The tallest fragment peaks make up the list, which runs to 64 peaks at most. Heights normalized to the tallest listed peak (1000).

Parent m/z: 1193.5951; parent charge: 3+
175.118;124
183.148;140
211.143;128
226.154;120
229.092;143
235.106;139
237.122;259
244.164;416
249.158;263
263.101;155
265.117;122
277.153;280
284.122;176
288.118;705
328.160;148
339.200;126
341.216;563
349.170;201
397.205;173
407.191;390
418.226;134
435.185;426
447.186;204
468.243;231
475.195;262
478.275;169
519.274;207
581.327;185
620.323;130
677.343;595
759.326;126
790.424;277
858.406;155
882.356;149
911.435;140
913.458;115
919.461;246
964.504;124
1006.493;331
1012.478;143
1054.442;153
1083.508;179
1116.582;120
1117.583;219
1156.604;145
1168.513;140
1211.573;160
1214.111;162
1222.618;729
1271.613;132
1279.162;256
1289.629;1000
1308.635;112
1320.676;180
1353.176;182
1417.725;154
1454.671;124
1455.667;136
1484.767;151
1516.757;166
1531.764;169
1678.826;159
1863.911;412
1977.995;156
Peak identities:
y3	349.170
y5	519.274
y6	620.323
y7	677.343
y8	790.424
y9	919.461
y10	1006.493
y12	1289.629
y13	1417.725
y15	1678.826
y17	1863.911
y21++	1116.582
y23++	1222.618
y24++	1279.162
b3	288.118
b4	435.185
y12-H2O	1271.613
y23-NH3++	1214.111
b7-NH3	759.326
a4	407.191
int(IP-CO)	183.148
int(IP)	211.143
int(KP)	226.154
int(NN)	229.092
int(DF-CO)	235.106
int(DF)	263.101
int(PDA)	284.122
int(NNV)	328.160
int(IPDA)	397.205
int(PDALA)	468.243
int(NNVM(ox))	475.195
int(PDALAI)	581.327
Top candidate: TADFINNVM(ox)IPDALAIGQFNKPWSEIGTGLSDK
Estimated confidence: 99%
Calculated monoisotopic mass: 3577.7763 Da
Mass error: -3.6 ppm
Share of listed intensity explained: 60%
Bonds covered: 16 of 32
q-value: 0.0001
Observed mass: 3577.763 Da
Stretches of unproven order: T1-D3, I5-M9, P11-D12, A13-I16, G17-Q18, F19-N20, P22-W23, G29-L30, S31-K33

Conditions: Digestion: trypsin. Acquisition: HCD on Orbitrap Fusion Lumos.